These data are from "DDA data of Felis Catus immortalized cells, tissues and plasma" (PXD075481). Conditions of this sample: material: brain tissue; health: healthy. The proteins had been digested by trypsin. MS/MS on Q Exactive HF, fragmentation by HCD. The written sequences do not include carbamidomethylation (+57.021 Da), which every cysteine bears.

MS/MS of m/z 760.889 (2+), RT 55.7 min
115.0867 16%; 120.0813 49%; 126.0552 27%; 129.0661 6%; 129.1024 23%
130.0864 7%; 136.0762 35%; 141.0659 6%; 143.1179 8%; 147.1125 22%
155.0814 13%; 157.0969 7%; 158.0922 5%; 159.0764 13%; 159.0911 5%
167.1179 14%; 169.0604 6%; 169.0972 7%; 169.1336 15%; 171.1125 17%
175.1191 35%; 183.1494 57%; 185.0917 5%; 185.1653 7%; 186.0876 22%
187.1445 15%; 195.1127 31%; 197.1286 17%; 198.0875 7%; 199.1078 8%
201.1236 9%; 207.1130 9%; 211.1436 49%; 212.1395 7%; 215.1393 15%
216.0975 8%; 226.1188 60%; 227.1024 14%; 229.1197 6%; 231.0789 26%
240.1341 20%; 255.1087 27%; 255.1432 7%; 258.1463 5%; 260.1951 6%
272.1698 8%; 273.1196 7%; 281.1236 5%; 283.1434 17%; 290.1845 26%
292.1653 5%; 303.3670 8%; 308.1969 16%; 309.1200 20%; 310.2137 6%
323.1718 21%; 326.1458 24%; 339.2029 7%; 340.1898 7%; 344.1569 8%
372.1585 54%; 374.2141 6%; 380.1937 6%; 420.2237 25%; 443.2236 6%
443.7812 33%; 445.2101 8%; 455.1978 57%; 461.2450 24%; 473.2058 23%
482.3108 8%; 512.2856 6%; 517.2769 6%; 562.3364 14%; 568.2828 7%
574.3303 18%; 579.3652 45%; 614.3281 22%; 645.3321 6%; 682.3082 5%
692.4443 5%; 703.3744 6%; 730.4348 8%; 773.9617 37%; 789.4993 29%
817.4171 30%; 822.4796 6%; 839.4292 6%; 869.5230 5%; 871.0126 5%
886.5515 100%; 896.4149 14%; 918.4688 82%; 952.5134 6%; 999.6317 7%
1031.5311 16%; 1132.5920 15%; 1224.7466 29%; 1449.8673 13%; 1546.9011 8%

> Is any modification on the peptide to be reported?
Affirmative: oxidation on M3.

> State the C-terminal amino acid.
R = arginine.

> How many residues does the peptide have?
A total of 13 residues.

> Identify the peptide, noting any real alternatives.
QLM(+15.99)TLTNELSQAR
Estimated confidence: 99%

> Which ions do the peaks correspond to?
mz,ion
175.1191,y1+
374.2141,y3+
461.2450,y4+
574.3303,y5+
703.3744,y6+
817.4171,y7+
918.4688,y8+
1132.5920,y10+
158.0922,y1-NH3+
372.1585,b3-NH3+
473.2058,b4-NH3+

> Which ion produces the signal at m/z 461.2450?
The signal at m/z 461.2450 corresponds to y4+, namely the last 4 residues (SQAR), charge 1+.